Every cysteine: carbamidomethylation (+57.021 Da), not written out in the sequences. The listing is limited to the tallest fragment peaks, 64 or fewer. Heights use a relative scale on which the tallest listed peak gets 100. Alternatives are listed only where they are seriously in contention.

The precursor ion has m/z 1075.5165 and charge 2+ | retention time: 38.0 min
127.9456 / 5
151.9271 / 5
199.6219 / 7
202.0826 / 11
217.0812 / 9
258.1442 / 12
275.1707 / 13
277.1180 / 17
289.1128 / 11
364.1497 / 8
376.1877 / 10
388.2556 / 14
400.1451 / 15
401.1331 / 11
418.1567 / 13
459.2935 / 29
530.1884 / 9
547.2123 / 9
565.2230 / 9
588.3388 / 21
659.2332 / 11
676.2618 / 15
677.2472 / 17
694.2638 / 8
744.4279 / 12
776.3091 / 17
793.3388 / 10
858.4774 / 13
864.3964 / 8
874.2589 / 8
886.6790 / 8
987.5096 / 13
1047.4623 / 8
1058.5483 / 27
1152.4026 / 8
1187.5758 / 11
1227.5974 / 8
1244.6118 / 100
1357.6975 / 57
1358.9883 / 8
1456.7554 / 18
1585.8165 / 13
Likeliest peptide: SNSEFEVIGEAENGVEAIQK
Posterior probability: 0.99
Mods: none
Calculated monoisotopic mass: 2149.0175 Da
Precursor mass error: +0.4 ppm
Cleavages seen: 16 of 19
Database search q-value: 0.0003
Precursor neutral mass: 2149.018 Da
Residues whose order the peaks leave open: S1-N2, G14-V15, Q19-K20
Fragment annotation:
275.17 → y2+
388.26 → y3+
459.29 → y4+
588.34 → y5+
744.43 → y7+
858.48 → y8+
987.51 → y9+
1058.55 → y10+
1187.58 → y11+
1244.61 → y12+
1357.70 → y13+
1456.76 → y14+
1585.82 → y15+
202.08 → b2+
289.11 → b3+
418.16 → b4+
565.22 → b5+
694.26 → b6+
793.34 → b7+
258.14 → y2-NH3+
1227.60 → y12-NH3+
400.15 → b4-H2O+
401.13 → b4-NH3+
547.21 → b5-H2O+
676.26 → b6-H2O+
677.25 → b6-NH3+
776.31 → b7-NH3+
217.08 → int SE
277.12 → int EF
364.15 → int SEF
376.19 → int FEV

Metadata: The enzyme used for digestion was trypsin. The instrument in this experiment was Q Exactive HF; ions were fragmented by HCD.